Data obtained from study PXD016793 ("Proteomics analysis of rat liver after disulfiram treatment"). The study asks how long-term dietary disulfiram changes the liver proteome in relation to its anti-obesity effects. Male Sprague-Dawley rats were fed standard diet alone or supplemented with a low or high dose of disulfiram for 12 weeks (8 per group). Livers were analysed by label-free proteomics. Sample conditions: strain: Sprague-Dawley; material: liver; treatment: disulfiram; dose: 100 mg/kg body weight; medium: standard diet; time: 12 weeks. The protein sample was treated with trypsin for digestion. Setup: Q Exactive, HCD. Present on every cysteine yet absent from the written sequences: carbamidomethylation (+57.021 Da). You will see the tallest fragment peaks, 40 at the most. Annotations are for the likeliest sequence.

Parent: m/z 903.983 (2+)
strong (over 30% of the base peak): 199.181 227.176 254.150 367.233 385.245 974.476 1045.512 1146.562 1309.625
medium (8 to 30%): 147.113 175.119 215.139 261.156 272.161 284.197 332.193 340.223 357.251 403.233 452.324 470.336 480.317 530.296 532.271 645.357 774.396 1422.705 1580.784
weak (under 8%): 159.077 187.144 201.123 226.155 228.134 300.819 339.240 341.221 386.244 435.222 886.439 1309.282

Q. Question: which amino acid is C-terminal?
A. That is lysine (K).

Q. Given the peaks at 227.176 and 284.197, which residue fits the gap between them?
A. The residue matching the gap of 57.021 is glycine (G), residue mass 57.021.

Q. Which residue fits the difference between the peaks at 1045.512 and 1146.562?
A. It works out to 101.050, which fits threonine (T) (residue mass 101.048).

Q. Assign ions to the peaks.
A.
147.113: y1+
159.077: int. GT
187.144: int. TI-CO
199.181: a2+
215.139: int. TI
227.176: b2+
254.150: int. LGT-H2O
261.156: y3+
272.161: int. LGT
284.197: b3+
332.193: y4+
357.251: a4+
367.233: b4-H2O+
385.245: b4+
403.233: y5+
435.222: int. GTIY
480.317: b5-H2O+
532.271: y6+
645.357: y7+
774.396: y8+
974.476: y10+
1045.512: y11+
1146.562: y12+
1309.625: y13+
1422.705: y14+
1580.784: y16+

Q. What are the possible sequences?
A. LLGTIYTAAEEIEAAGGK (prob. 99%)

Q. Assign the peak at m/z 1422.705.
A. The ion y14+ gives the peak at m/z 1422.705; it corresponds to the last 14 residues (IYTAAEEIEAAGGK), charge 1+.

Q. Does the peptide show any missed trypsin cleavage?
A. None present.